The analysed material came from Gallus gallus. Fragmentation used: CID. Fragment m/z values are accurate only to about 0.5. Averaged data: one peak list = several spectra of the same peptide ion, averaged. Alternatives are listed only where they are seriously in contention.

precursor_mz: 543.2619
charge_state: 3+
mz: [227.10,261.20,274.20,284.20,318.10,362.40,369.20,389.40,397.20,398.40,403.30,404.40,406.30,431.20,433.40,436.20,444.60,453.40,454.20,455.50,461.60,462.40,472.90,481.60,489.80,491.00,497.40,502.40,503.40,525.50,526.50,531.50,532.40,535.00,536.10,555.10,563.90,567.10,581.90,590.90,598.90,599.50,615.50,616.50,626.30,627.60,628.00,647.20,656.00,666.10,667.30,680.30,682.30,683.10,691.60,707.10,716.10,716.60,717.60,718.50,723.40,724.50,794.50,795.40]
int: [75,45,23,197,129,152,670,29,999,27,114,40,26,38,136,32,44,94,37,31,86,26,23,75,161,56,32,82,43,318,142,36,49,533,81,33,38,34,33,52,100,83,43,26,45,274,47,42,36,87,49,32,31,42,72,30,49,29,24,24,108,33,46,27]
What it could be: {"AGSGETGYAPASYLQR": 0.90}
PTMs: none; Formula: C70H106N20O25; Calculated mass: 1626.7638 Da; Share of listed intensity explained: 31%
Ion assignments: 369.20 y6++; 535.00 y9++; 525.50 b12++; 362.40 b8++; 723.40 b8; 453.40 y8++; 724.50 b8 13C